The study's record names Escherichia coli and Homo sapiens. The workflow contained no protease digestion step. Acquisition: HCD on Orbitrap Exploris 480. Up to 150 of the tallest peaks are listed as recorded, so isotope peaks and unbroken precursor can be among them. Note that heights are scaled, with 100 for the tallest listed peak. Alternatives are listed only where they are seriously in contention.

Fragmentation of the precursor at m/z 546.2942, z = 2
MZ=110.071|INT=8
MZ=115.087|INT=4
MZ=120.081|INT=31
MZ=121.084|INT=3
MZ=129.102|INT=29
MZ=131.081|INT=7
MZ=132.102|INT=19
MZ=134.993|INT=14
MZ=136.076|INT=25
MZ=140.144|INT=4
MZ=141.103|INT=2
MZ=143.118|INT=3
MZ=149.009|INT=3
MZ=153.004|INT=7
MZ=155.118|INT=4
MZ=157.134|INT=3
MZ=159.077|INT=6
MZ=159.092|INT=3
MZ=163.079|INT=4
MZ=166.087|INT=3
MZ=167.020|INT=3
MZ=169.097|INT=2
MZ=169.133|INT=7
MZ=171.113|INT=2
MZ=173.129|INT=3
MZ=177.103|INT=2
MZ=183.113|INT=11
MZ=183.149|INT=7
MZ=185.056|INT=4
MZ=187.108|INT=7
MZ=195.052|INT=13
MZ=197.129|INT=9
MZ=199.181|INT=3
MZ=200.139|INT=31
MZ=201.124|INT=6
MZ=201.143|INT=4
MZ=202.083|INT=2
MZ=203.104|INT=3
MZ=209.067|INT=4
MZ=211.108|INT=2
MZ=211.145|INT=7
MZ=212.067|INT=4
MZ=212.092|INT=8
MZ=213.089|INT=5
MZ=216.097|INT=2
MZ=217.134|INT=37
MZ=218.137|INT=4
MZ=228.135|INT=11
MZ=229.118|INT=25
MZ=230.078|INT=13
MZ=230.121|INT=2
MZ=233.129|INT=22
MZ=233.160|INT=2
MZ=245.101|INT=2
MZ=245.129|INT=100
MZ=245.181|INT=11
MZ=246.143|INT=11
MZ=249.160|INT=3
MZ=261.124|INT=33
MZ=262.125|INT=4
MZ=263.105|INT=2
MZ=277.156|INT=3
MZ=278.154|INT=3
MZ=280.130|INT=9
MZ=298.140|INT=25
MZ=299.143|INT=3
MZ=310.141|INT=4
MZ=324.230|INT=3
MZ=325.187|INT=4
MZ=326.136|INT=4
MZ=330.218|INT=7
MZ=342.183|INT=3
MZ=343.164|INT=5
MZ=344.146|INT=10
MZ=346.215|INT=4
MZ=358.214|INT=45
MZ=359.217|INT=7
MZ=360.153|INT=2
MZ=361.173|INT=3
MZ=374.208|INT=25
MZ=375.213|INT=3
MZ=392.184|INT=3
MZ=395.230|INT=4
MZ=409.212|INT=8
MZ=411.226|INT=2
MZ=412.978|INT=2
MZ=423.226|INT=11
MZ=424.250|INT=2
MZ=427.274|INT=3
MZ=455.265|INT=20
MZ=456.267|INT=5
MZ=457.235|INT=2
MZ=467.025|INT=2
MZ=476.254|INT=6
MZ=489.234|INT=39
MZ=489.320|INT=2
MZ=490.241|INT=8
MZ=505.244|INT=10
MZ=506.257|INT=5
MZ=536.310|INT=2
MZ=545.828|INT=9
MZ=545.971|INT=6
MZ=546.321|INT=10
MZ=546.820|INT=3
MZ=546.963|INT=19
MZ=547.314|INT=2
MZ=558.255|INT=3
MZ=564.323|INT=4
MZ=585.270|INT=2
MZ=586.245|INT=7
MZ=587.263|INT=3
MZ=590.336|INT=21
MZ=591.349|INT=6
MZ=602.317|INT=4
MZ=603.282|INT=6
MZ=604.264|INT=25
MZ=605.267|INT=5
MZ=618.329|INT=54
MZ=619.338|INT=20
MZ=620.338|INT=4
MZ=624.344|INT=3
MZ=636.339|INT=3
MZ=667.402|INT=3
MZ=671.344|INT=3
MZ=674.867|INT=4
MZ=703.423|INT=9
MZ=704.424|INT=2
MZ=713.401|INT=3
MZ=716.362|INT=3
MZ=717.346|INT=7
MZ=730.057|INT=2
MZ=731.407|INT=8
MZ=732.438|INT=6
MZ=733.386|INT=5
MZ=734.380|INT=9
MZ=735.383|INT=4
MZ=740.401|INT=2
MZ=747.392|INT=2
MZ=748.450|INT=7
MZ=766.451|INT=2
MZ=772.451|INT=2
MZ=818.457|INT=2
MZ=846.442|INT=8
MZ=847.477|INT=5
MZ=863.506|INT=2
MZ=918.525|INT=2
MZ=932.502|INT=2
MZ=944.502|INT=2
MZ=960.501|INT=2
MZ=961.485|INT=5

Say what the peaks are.
132.102,y1 +L
246.143,y2 +N
361.173,y3 +D
734.380,y6 +PYL
245.129,b2 +PF
358.214,b3 +I
455.265,b4 +P
618.329,b5 +Y
731.407,b6 +L
846.442,b7 +D
228.135,y2-H2O
229.118,y2-NH3
343.164,y3-H2O
344.146,y3-NH3
457.235,y4-NH3
716.362,y6-H2O
717.346,y6-NH3
713.401,b6-H2O
217.134,a2
330.218,a3
427.274,a4
590.336,a5
703.423,a6
183.149,IP-CO internal
202.083,DN-CO internal
211.145,IP internal
230.078,DN internal
233.129,PY-CO internal
249.160,YL-CO internal
261.124,PY internal
277.156,YL internal
374.208,IPY internal
392.184,YLD internal
489.234,PYLD internal
603.282,PYLDN internal
120.081,immonium F
136.076,immonium Y
121.084,immonium F isotope
218.137,a2 isotope
230.121,y2-NH3 isotope
262.125,PY internal isotope
359.217,b3 isotope
375.213,IPY internal isotope
456.267,b4 isotope
490.241,PYLD internal isotope
619.338,b5 isotope
620.338,b5 2nd isotope
704.424,a6 isotope
735.383,y6 isotope

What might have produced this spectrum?
PFIPYLDNL
Conf.: 99%

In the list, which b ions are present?
b2, b3, b4, b5, b6 and b7.

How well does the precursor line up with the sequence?
Error in ppm: +3.6 (calculated m/z 546.2922).

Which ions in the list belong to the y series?
y1, y2, y3 and y6.